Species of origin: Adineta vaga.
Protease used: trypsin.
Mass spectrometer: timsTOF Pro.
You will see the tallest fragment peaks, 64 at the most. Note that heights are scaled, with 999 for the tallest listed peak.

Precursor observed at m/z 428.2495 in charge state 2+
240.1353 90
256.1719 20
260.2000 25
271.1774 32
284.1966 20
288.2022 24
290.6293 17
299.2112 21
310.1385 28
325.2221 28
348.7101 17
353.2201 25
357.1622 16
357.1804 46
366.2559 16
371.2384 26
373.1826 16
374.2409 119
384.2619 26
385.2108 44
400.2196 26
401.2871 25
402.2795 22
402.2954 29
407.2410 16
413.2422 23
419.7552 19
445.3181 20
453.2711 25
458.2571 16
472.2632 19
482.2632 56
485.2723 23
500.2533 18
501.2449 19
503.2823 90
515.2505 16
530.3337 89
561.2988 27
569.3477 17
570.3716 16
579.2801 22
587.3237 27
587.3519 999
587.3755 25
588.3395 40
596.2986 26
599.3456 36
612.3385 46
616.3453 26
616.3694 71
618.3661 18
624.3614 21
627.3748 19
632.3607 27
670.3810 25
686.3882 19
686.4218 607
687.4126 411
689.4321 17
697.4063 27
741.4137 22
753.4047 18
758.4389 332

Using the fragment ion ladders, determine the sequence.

Precursor m/z 428.2495 at 2+ works out to 854.484 Da neutral mass.

Take water plus a proton (19.018) as the start and read the y series from the C-terminus:
y2 260.2000: +241.1822 = perhaps K + L/I (order unknown)
y3 374.2409: +114.0409 = N
y4 503.2823: +129.0414 = E
y5 616.3694: +113.0871 = L/I
y6 687.4126: +71.0432 = A
y7 758.4389: +71.0263 = A
Beyond the last y ion, up to the whole peptide (MH+): 97.05 = P

Starting from a proton (1.007), the b series reads from the N-terminus:
b 240.1353: +239.1280 = a stretch that the mass alone does not identify
b 353.2201: +113.0848 = L/I
b 482.2632: +129.0431 = E
b 596.2986: +114.0354 = N
Delta (MH+ - H2O - last b): 241.18 = perhaps K + L/I (order unknown)

Reading, N- to C-terminus: PAALEN<241.1822> (unresolved stretches are given as masses). Leu and Ile weigh the same, so both are written L.

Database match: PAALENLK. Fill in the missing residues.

LK weighs 241.179, for the gap of 241.1822.
The whole peptide comes to 854.486 Da, against 854.484 measured.

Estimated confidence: near certain
Assigned peaks: y6 687.4126, y7 758.4389, y3 374.2409, y4 503.2823, b3 240.1353, y5 616.3694, b5 482.2632, int(LEN) 357.1804, int(AALE) 385.2108, y5-NH3 599.3456, a4 325.2221, b6 596.2986, b4 353.2201, y2 260.2000, y6-NH3 670.3810, y4-H2O 485.2723, y7-NH3 741.4137, b6-NH3 579.2801